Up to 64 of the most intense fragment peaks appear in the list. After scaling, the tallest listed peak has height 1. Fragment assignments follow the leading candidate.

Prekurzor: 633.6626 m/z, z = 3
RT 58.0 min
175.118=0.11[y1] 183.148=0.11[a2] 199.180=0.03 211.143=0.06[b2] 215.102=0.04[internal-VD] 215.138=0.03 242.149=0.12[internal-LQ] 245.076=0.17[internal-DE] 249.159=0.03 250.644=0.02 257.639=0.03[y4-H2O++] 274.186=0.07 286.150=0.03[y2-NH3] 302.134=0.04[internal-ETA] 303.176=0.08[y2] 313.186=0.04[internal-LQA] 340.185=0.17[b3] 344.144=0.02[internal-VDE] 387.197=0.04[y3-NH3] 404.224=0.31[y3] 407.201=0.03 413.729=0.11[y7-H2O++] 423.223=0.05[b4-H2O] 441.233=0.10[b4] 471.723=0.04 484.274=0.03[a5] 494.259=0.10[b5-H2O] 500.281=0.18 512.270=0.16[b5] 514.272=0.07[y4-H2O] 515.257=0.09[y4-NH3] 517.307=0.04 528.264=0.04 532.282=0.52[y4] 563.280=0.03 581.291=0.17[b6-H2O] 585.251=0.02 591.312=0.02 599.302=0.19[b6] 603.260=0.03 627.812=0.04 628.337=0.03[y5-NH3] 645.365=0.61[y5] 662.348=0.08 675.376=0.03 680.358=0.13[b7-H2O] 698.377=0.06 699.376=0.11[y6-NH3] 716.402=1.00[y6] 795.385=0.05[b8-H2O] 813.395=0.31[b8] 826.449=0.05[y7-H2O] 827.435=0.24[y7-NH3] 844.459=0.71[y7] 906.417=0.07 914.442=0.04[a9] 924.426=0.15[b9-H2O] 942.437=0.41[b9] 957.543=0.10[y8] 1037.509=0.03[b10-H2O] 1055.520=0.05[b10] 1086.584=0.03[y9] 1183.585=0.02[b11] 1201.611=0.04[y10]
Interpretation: PIETASVDELQALQTQR
Certainty: confident
Also possible: none
Modified residues: none
Elemental formula: C80H135N23O30
Monoisotopic mass: 1897.9745 Da
Mass error: -4.5 ppm
Explained intensity: 89%
Neutral mass: 1897.966 Da
Stretches of unproven order: P1-I2

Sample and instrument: enzyme=trypsin. Instrument: Orbitrap Fusion Lumos; fragmentation: HCD.